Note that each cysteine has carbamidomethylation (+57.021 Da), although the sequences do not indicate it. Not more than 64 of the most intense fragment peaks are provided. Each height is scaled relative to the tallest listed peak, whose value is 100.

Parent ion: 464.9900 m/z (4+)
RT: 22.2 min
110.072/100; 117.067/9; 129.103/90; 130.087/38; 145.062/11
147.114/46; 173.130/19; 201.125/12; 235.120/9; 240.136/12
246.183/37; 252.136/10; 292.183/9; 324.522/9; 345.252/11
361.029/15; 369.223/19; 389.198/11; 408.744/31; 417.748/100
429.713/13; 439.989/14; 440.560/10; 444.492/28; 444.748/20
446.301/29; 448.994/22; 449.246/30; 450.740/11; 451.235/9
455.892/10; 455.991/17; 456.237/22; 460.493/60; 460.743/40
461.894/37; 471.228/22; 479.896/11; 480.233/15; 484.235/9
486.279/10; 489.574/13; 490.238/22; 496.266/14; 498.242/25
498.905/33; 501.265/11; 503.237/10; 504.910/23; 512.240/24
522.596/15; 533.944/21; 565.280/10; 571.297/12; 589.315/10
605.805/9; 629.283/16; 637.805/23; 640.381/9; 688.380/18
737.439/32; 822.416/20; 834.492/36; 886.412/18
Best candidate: GSIKEM[+15.9949]SHHPPGHTVVK
Conf.: 90%
Lower-ranked matches: none
PTMs: oxidation on M6 | Monoisotopic mass: 1855.9363 Da | Error: -2.9 ppm | Intensity explained: 71% | From protein: Sarcoplasmic reticulum histidine-rich calcium-binding protein (HRC, P23327) | Organism: Homo sapiens | Observed mass: 1855.931 Da | Order not shown by the fragments: K4-H8
Annotation: 147.114 [y1 +K] | 246.183 [y2 +V] | 345.252 [y3 +V] | 173.130 [y3^2+] | 446.301 [y4 +T] | 292.183 [y5^2+ +H] | 640.381 [y6 +G] | 737.439 [y7 +P] | 369.223 [y7^2+] | 834.492 [y8 +P] | 417.748 [y8^2+] | 486.279 [y9^2+ +H] | 324.522 [y9^3+] | 533.944 [y14^3+] | 450.740 [y16^4+ +SI] | 145.062 [b2 +GS] | 886.412 [b8] | 512.240 [b9^2+ +H] | 637.805 [b12^2+ +PPG] | 471.228 [b13^3+ +H] | 504.910 [b14^3+ +T] | 129.103 [y1-H2O] | 130.087 [y1-NH3] | 408.744 [y8-H2O^2+] | 589.315 [y11-H2O^2+] | 240.136 [b3-H2O] | 822.416 [b8-CH4SO] | 503.237 [b9-H2O^2+] | 117.067 [a2] | 448.994 [p-CH4SO^4+] | 460.493 [p-H2O^4+] | 460.743 [p-NH3^4+] | 201.125 [internal-SI] | 235.120 [internal-HP] | 252.136 [internal-PPG] | 389.198 [internal-HPPG] | 110.072 [immonium H] | 449.246 [p-CH4SO^4+ isotope]

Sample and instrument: Species of origin: Homo sapiens. Cleavage enzyme: trypsin. Ions fragmented via HCD.